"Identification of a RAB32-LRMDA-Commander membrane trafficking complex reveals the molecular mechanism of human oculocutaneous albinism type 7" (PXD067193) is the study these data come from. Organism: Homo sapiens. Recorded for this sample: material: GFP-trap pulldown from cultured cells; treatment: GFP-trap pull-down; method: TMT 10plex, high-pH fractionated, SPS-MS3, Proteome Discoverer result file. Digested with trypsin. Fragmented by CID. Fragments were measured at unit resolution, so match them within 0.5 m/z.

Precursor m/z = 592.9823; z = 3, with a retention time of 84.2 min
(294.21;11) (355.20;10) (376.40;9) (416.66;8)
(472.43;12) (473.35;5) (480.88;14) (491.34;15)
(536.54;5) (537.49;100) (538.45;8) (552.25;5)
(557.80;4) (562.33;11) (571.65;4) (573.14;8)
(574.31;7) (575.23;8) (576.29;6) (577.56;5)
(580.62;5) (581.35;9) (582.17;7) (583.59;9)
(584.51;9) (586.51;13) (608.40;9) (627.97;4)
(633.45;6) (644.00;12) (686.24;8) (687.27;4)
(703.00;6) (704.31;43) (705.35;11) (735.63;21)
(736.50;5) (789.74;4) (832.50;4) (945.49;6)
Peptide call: GSYPDAILQAQAADK(+229.16), 99%
Modified residues: a TMT 6/10/11-plex tag on K15
Elemental formula: C75[13C]4H126N19[15N]O26
Calculated mass: 1775.9257 Da
Precursor error: -0.3 ppm
Intensity explained: 61%
Bonds covered: 8 of 14
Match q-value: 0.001
Organism: Homo sapiens
Residues whose order the peaks leave open: G1-Y3, P4-I7, A10-Q11
Fragment assignments:
376.40: y1
416.66: y6^2
480.88: y7^2
491.34: y2
537.49: y8^2
562.33: y3
573.14: b11^2 or b6-H2O
608.40: b12^2
633.45: y4
644.00: b13^2
704.31: b7
705.35: b7 isotope
735.63: y12^2
832.50: y6
945.49: b9